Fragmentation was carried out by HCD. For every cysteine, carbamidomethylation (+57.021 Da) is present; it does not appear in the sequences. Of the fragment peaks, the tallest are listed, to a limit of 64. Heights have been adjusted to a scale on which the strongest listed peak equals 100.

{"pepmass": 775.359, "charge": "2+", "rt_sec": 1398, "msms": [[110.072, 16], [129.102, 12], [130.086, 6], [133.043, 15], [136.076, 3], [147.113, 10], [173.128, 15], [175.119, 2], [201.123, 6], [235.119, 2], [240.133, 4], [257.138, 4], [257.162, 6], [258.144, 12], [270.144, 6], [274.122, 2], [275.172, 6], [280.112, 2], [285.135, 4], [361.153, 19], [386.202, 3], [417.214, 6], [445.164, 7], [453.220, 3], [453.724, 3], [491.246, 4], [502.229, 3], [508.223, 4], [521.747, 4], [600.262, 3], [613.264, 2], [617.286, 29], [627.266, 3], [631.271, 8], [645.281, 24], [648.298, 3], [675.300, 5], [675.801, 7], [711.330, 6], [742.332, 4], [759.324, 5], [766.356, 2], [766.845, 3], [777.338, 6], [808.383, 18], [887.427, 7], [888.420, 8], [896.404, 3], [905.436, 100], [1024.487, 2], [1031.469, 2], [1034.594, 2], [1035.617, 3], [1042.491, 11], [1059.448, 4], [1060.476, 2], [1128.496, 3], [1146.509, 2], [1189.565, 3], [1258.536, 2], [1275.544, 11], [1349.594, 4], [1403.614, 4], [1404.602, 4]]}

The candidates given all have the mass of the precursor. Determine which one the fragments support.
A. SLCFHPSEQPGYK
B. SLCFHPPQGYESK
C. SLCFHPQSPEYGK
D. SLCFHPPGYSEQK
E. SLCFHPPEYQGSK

Candidate D: SLCFHPPGYSEQK. b and y ions matched to peaks: 15 for A, 17 for B, 15 for C, 21 for D and 16 for E.

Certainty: confident
Assignments:
| m/z | ion |
|---|---|
| 147.113 | y1 +K |
| 275.172 | y2 +Q |
| 491.246 | y4 +SE |
| 711.330 | y6 +GY |
| 808.383 | y7 +P |
| 905.436 | y8 +P |
| 453.220 | y8 2+ |
| 1042.491 | y9 +H |
| 521.747 | y9 2+ |
| 1189.565 | y10 +F |
| 1349.594 | y11 +C |
| 675.300 | y11 2+ |
| 201.123 | b2 +SL |
| 361.153 | b3 +C |
| 508.223 | b4 +F |
| 645.281 | b5 +H |
| 742.332 | b6 +P |
| 896.404 | b8 +PG |
| 1146.509 | b10 +YS |
| 1275.544 | b11 +E |
| 1403.614 | b12 +Q |
| 129.102 | y1-H2O |
| 130.086 | y1-NH3 |
| 257.162 | y2-H2O |
| 258.144 | y2-NH3 |
| 386.202 | y3-H2O |
| 887.427 | y8-H2O |
| 1024.487 | y9-H2O |
| 627.266 | b5-H2O |
| 1128.496 | b10-H2O |
| 173.128 | a2 |
| 617.286 | a5 |
| 766.356 | parent-H2O 2+ |
| 766.845 | parent-NH3 2+ |
| 235.119 | int(HP) |
| 257.138 | int(FH-CO) |
| 274.122 | int(LC) |
| 285.135 | int(FH) |
| 445.164 | int(CFH) |
| 502.229 | int(PPGYS) |
| 631.271 | int(PPGYSE) |
| 110.072 | immonium H |
| 133.043 | immonium C(cam) |
| 136.076 | immonium Y |
| 453.724 | y8 2+ 13C |
| 675.801 | y11 2+ 13C |